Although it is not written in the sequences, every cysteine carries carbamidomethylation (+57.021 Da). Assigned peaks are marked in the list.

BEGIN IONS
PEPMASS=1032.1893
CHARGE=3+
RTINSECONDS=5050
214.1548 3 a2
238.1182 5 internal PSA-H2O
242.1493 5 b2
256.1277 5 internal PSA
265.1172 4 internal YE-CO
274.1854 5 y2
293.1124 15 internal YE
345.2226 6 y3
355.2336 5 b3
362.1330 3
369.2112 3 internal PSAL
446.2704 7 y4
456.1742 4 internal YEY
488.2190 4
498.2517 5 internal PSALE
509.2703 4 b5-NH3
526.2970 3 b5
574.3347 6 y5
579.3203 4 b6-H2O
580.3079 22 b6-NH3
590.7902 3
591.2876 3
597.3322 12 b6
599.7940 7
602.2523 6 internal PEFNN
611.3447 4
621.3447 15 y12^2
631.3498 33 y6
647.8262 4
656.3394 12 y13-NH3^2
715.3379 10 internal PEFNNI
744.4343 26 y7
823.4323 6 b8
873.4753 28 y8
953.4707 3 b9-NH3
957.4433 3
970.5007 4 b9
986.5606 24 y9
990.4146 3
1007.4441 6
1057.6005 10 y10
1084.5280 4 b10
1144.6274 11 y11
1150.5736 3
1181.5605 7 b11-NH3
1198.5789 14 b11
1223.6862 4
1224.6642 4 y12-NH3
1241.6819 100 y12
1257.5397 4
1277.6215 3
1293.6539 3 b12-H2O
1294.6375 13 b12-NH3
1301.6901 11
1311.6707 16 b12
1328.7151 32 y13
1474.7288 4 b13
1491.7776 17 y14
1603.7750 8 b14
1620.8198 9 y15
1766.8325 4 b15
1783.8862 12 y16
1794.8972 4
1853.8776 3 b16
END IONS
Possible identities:
1. QLLGNAPEFNNIYEYSPSALELGQTAVR, 99%
Formula: C138H212N36O45
Theoretical neutral mass: 3093.5407 Da
Matched intensity: 89%
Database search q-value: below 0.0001
Observed mass: 3093.546 Da
Order not fixed by the main ion series: Q1-L2, G4-N5, P7-E8, V27-R28

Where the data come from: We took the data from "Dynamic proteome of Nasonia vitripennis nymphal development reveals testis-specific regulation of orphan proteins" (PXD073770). Organism of origin: Nasonia vitripennis. Protein cleavage by trypsin. The measurements were made on Q Exactive HF.